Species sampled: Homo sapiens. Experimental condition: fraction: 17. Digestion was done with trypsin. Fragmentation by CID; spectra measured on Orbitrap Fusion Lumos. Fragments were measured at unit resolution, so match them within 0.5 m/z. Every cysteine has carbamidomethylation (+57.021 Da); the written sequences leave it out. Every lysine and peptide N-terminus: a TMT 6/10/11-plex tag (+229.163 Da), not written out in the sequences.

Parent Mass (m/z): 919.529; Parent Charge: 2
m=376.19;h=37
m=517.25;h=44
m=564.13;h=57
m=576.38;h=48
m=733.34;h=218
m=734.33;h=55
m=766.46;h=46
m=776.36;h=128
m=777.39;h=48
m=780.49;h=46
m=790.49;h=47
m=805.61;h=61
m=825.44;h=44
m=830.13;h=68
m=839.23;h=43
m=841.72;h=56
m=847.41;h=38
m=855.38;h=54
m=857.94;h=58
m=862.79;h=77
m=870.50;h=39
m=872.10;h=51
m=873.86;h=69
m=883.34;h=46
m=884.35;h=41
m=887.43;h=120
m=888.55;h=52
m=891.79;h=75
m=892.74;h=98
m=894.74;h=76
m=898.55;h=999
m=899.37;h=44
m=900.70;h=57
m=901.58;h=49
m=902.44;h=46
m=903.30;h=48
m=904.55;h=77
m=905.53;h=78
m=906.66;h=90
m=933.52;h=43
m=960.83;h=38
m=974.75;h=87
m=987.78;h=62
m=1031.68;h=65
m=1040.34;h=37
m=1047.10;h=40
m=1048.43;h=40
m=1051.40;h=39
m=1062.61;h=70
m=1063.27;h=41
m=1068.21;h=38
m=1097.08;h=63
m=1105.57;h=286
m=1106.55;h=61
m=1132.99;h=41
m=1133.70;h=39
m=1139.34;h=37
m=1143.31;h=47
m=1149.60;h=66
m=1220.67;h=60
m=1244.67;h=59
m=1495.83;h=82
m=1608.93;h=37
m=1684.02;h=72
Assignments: y1 = 376.19; y3 = 576.38; y5 = 776.36; y8 = 1105.57; y9 = 1220.67; y12 = 1495.83; b3 = 517.25; b5 = 733.34; b7 = 933.52; b8 = 1062.61; b9 = 1149.60; y6-H2O = 887.43; b10-H2O = 1244.67; b5 M+1 = 734.33; y5 M+1 = 777.39; y8 M+1 = 1106.55
Interpretation: LSSTDSLESLLSK
Certainty: 99%
Mods: only the fixed ones
Formula: C74[13C]8H142N16[15N]2O28
Share of listed intensity explained: 29%
Protein match: Isoform 2 of HBS1-like protein (HBS1L, Q9Y450-2)
Location: 244-256
Protein's organism: Homo sapiens
Neutral mass: 1837.043 Da
Order not shown by the fragments: S6-L7, L11-S12